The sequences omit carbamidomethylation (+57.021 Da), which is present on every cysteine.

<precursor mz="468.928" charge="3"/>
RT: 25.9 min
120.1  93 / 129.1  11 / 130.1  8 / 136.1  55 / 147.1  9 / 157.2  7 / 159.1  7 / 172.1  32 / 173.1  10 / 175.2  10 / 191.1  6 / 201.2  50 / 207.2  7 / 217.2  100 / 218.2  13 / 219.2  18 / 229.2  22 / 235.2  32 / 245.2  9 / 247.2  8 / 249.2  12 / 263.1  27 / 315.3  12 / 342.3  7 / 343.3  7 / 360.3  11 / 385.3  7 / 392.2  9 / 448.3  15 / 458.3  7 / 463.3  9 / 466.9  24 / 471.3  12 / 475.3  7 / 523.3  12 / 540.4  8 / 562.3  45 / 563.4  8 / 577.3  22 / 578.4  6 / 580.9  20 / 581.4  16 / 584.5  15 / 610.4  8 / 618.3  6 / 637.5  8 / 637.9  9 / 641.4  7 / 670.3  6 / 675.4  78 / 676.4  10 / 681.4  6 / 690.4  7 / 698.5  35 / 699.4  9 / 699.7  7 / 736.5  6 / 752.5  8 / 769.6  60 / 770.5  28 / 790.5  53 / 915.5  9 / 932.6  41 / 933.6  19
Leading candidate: MLDLYANIRPAK - very strong, 99%
Intensity explained: 48%
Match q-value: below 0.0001
Residues whose order the peaks leave open: none
Peak labels: y1+ = 147.1; y2+ = 218.2; y3+ = 315.3; y4+ = 471.3; y5+ = 584.5; y6+ = 698.5; y7+ = 769.6; y7++ = 385.3; y8+ = 932.6; y8++ = 466.9; y9++ = 523.3; y10++ = 580.9; y11++ = 637.5; b2+ = 245.2; b3+ = 360.3; y1-H2O+ = 129.1; y2-NH3+ = 201.2; y6-NH3+ = 681.4; y7-NH3+ = 752.5; y8-NH3+ = 915.5; b3-H2O+ = 342.3; b5-H2O+ = 618.3; a2+ = 217.2; imm(Y) = 136.1; y6+ M+1 = 699.4; y7+ M+1 = 770.5; y8+ M+1 = 933.6

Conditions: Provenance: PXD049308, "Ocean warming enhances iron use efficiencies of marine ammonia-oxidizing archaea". The sample is from Nitrosopumilus maritimus SCM1. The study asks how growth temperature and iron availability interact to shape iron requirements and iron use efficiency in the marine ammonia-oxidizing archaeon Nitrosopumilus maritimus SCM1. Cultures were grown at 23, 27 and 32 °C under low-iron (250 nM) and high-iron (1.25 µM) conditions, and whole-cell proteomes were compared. The sample: strain: SCM1; material: whole cells; medium: trace metal clean medium with 1 mM ammonia. For digestion, trypsin was used. The mass spectrometer was Orbitrap Fusion. The fragment scans are low resolution (about ±0.5 m/z).